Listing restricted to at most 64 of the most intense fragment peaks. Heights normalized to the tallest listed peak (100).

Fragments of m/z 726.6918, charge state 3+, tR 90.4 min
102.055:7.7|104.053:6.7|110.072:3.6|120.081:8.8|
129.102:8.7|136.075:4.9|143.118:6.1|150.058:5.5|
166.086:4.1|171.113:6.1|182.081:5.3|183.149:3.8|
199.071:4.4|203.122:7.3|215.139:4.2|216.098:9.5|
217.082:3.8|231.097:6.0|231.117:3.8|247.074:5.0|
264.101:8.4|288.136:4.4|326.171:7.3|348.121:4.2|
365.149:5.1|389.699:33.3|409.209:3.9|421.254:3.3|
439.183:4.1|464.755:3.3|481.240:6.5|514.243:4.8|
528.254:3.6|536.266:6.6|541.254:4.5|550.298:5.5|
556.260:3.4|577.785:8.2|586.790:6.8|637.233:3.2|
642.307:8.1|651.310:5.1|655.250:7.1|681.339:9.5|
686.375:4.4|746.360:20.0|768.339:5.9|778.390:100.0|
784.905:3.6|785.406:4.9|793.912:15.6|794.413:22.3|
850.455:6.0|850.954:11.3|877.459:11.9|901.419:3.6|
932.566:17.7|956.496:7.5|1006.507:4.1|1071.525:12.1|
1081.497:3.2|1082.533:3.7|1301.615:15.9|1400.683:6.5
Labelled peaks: 166.09 [y1+ +F], 421.25 [y3+ +RV], 550.30 [y4+ +E], 681.34 [y5+ +M], 778.39 [y6+ +P], 389.70 [y6++], 877.46 [y7+ +V], 1006.51 [y8+ +E], 171.11 [b2+ +VA], 746.36 [b7+], 956.50 [b9+ +PL], 1071.53 [b10+ +D], 536.27 [b10++], 586.79 [b11++ +T], 1301.62 [b12+ +E], 651.31 [b12++], 1400.68 [b13+ +V], 577.79 [b11-H2O++], 642.31 [b12-H2O++], 143.12 [a2+], 199.07 [int(DT-H2O)], 217.08 [int(DT)], 231.10 [int(TE)], 326.17 [int(PLD)], 514.24 [int(PMER)], 556.26 [int(PLDTE)], 102.06 [E immonium], 104.05 [M immonium], 120.08 [F immonium]
Top candidate: VAC[Carbamidomethyl]TRGTPLDTEVPMERVF
How sure: secure, 99%
Mods: carbamidomethylation on C3; Monoisotopic mass: 2177.0609 Da; Share of listed intensity explained: 60%; Cleavages seen: 11 of 18; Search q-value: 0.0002; Protein match: Pyruvate carboxylase, mitochondrial (PC, P11498); Stretches of unproven order: V1-A2, C3-T7, P8-L9, R17-V18

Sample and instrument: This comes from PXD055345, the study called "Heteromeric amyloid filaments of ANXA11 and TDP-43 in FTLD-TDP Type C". The sample under study is from Homo sapiens. Sample details: material: prefrontal cortex, sarkosyl-insoluble filament extract; clinical group: FTLD-TDP type C; extract: sarkosyl-insoluble, chymotrypsin digest; fraction: 2. The proteins underwent chymotrypsin digestion. Instrument and fragmentation method: Q Exactive Plus, HCD.